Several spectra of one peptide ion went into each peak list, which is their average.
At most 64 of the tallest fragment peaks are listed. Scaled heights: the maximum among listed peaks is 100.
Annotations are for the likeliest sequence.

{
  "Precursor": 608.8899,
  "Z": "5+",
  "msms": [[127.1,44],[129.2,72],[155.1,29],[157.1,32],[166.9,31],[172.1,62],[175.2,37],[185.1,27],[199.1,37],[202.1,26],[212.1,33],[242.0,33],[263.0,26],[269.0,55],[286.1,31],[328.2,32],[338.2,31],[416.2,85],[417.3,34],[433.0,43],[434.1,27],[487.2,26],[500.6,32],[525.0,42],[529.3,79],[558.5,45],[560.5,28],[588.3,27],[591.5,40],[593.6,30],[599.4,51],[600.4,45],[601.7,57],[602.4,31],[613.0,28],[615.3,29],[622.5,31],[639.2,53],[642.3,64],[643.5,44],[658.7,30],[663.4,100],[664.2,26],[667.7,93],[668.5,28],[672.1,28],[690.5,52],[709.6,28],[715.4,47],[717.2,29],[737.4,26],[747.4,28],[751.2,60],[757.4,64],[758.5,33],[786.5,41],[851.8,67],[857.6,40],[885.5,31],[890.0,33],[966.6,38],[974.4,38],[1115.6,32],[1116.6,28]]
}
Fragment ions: b13(2+) at 663.4 | y3 at 416.2 | y4 at 529.3 | y5 at 642.3 | y6 at 757.4 | b2 at 172.1 | y18(3+) at 690.5 | y17(2+) at 966.6 | y1 at 175.2 | y3 M+1 at 417.3 | y6 M+1 at 758.5 | y1-H2O at 157.1 | y9 at 1115.6 | y7 at 885.5 | b3 at 286.1 | b2-NH3 at 155.1 | y9 M+1 at 1116.6 | y19(3+) at 709.6 | y11(2+) at 672.1
Proposed peptide: GNNSPNTDN[Deamidated]GHTDNTASVKDDKDIILQR
Estimated confidence: 0.75
Also possible: GNNSPN[Deamidated]TDNGHTDNTASVKDDKDIILQR - 0.15

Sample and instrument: Sample origin: Zea mays. Fragmentation mode: HCD. The fragment scans are low resolution (about ±0.5 m/z).